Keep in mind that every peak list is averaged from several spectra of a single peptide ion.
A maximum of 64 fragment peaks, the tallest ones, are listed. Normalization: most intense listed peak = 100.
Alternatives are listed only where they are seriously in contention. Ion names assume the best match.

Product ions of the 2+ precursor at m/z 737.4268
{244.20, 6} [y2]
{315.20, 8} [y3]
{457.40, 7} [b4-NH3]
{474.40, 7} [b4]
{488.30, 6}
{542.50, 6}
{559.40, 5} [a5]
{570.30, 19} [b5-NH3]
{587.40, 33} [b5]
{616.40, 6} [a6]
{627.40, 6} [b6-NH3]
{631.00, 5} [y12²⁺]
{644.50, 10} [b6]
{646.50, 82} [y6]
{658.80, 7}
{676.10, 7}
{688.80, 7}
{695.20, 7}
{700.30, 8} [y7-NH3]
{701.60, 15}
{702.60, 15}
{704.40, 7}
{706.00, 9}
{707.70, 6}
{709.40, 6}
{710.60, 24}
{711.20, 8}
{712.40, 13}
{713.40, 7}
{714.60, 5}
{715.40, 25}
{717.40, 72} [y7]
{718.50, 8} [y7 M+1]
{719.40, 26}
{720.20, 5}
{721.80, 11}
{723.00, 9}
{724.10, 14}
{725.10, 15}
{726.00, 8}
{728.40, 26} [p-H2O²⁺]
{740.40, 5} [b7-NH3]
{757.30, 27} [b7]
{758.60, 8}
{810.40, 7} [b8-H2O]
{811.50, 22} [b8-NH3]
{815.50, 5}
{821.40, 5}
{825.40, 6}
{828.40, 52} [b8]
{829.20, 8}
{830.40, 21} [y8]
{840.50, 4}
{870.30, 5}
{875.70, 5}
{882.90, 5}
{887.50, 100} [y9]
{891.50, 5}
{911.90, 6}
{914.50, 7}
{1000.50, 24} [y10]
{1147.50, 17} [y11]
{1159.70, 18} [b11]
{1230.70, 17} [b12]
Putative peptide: VNIFIGLAPAYAPK
Conf.: confident
Calculated mass: 1472.8391 Da
Bond coverage: 9 of 13
From protein: Probable lipase C16A3.12c (SPBC16A3.12c, P78898)
Species: Schizosaccharomyces pombe
Order taken from the database: V1-N2, P9-Y11, P13-K14

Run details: organism=Schizosaccharomyces pombe. Frag. method: CID. Fragment masses are of low resolution, good to about 0.5 m/z.